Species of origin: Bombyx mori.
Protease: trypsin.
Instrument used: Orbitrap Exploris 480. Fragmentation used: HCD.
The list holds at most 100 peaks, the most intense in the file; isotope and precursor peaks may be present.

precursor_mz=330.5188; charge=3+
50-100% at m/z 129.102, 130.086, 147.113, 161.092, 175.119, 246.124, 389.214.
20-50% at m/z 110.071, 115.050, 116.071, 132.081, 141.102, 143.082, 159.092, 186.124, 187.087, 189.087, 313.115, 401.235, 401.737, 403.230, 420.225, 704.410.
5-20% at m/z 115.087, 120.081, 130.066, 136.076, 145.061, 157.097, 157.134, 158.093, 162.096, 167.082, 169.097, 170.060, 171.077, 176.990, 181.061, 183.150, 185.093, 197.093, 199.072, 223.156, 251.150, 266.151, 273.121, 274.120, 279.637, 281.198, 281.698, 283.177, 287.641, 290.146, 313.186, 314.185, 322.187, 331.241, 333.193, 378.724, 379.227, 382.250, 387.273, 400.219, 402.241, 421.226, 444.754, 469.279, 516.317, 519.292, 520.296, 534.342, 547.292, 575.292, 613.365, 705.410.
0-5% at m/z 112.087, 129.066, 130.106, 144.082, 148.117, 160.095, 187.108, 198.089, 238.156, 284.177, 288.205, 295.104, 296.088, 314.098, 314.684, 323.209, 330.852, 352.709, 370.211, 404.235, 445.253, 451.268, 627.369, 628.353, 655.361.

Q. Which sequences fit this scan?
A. TSPK[+57.0215]VSWK [very likely]

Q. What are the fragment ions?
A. a2+ (161.09), y1-H2O+ (129.10), y1+ (147.11), y1-NH3+ (130.09), y6++ (401.24), immonium W (159.09), y3+ (420.23), y6++ isotope (401.74), b2+ (189.09), y5+ (704.41), y4+ (519.29), SPK[+57.0215]V internal (469.28), y2+ (333.19), y5+ isotope (705.41), y7++ (444.75), y4+ isotope (520.30), y3+ isotope (421.23), a2+ isotope (162.10), y6++ 2nd isotope (402.24), b2-H2O+ (171.08), y7++ isotope (445.25), y1-H2O+ isotope (130.11), immonium W isotope (160.10), y5++ (352.71), PK[+57.0215]VSW internal (655.36), SPK[+57.0215] internal (370.21), y1+ isotope (148.12)

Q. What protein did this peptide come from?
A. 30K protein 2 (101735447, E5EVW2), residues 140 to 147; number of other genes with the same peptide: 3.

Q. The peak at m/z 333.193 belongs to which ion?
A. m/z 333.193 is y2+: the last 2 residues (WK), charge 1+.

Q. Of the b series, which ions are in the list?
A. b2.

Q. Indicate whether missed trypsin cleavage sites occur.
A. There are none.